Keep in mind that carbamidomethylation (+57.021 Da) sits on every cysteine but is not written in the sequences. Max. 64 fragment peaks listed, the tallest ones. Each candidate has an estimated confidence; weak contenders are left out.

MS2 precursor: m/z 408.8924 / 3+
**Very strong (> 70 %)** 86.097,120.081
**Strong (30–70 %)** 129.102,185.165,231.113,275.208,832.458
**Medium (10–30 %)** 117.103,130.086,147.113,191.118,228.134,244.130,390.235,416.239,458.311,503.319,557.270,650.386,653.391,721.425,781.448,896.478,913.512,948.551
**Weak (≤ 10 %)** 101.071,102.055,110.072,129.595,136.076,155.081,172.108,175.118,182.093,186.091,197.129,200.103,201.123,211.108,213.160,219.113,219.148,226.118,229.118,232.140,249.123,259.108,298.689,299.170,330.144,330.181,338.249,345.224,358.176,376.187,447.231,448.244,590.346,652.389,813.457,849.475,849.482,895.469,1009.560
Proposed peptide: EFVQAFLDKK
Chance of being right: 99%
Mods: none
Elemental formula: C58H89N13O16
Monoisotopic mass: 1223.6550 Da
Explained intensity: 66%
Cleavages seen: 8 of 9
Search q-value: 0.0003
From protein: Protein disulfide-isomerase (NEMVEDRAFT_v1g118540, A7SHH5)
Location: 338-347
Species: Nematostella vectensis
Measured neutral mass: 1223.655 Da
Residues the ladder does not order: E1-F2
Peak assignments: 86.097 L/I immonium; 101.071 Q immonium; 102.055 a1; 120.081 F immonium; 129.102 y1-H2O; 129.595 y2-NH3++; 130.086 y1-NH3; 147.113 y1; 172.108 internal QA-CO; 191.118 internal AF-CO; 200.103 internal QA; 201.123 internal LD-CO; 219.113 internal AF; 228.134 internal VQ; 229.118 internal LD; 244.130 internal DK; 249.123 a2; 259.108 b2-H2O; 275.208 y2; 299.170 internal VQA; 358.176 b3-H2O; 376.187 b3; 390.235 y3; 416.239 y7-H2O++; 503.319 y4; 557.270 b5-H2O; 650.386 y5; 721.425 y6; 832.458 y7-NH3; 849.482 y7; 948.551 y8

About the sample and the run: The biological material was derived from Nematostella vectensis. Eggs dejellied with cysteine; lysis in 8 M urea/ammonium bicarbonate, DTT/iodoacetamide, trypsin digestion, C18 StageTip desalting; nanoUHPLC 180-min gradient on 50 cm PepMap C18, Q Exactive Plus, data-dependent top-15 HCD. enzyme=trypsin. Processing: isotope clusters collapsed and converted to charge 1; other peaks left as measured.